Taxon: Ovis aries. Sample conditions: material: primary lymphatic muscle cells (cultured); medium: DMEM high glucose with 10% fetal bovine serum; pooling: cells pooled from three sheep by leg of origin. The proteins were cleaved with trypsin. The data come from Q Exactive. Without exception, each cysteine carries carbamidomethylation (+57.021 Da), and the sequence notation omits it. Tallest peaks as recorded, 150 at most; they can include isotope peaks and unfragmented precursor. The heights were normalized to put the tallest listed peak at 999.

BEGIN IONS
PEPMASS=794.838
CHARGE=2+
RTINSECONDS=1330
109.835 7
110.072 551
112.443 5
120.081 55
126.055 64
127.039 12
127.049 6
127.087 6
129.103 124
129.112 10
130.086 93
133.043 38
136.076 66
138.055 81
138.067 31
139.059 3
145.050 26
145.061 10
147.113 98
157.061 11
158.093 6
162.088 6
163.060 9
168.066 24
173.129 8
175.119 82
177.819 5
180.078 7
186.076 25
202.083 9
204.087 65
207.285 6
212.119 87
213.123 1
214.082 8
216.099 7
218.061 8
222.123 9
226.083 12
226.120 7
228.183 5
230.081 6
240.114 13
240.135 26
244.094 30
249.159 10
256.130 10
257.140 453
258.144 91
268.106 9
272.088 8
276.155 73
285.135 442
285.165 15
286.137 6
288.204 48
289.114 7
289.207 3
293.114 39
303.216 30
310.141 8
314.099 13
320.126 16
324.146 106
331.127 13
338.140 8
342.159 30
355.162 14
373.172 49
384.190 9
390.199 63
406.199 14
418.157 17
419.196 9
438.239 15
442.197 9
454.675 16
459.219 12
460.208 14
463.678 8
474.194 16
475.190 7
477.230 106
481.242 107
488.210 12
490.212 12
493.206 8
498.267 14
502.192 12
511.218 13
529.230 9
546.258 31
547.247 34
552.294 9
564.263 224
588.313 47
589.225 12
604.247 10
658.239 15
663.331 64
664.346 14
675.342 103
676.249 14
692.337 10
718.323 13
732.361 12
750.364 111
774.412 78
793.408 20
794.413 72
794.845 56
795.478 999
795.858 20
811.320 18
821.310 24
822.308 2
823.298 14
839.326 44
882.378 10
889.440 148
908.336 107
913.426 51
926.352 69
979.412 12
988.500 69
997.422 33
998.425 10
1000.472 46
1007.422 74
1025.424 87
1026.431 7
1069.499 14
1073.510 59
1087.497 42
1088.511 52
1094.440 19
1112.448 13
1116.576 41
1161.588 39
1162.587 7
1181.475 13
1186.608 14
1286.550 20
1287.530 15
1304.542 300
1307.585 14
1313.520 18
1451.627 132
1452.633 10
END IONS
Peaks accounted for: 147.113 -> y1 +K; 276.155 -> y2 +E; 390.199 -> y3 +N; 477.230 -> y4 +S; 564.263 -> y5 +S; 663.331 -> y6 +V; 750.364 -> y7 +S; 913.426 -> y8 +Y; 1000.472 -> y9 +S; 1087.497 -> y10 +S; 1304.542 -> y12 +GC; 1451.627 -> y13 +F; 285.135 -> b2 +HF; 342.159 -> b3 +G; 502.192 -> b4 +C; 589.225 -> b5 +S; 676.249 -> b6 +S; 839.326 -> b7 +Y; 926.352 -> b8 +S; 463.678 -> b8^2; 1025.424 -> b9 +V; 1112.448 -> b10 +S; 1313.520 -> b12 +SN; 129.103 -> y1-H2O; 130.086 -> y1-NH3; 258.144 -> y2-H2O; 373.172 -> y3-NH3; 459.219 -> y4-H2O; 460.208 -> y4-NH3; 546.258 -> y5-H2O; 732.361 -> y7-H2O; 1286.550 -> y12-H2O; 1287.530 -> y12-NH3; 324.146 -> b3-H2O; 658.239 -> b6-H2O; 821.310 -> b7-H2O; 908.336 -> b8-H2O; 454.675 -> b8-H2O^2; 1094.440 -> b10-H2O; 1181.475 -> b11-H2O; 257.140 -> a2; 474.194 -> a4; 811.320 -> a7; 997.422 -> a9; 794.845 -> precursor^2; 202.083 -> internal SN; 216.099 -> internal NE-CO; 218.061 -> internal GC; 226.083 -> internal NE-H2O; 244.094 -> internal NE; 289.114 -> internal SSN; 331.127 -> internal SNE; 418.157 -> internal SSNE; 110.072 -> imm. H; 120.081 -> imm. F; 133.043 -> imm. C(cam); 136.076 -> imm. Y; 286.137 -> b2+i; 822.308 -> b7-H2O+i; 998.425 -> a9+i; 1026.431 -> b9+i; 1452.633 -> y13+i
Assignment: HFGCSSYSVSSNEK 99%
Monoisotopic mass: 1587.6624 Da
Explained intensity: 57%
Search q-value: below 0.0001
Neutral mass: 1587.661 Da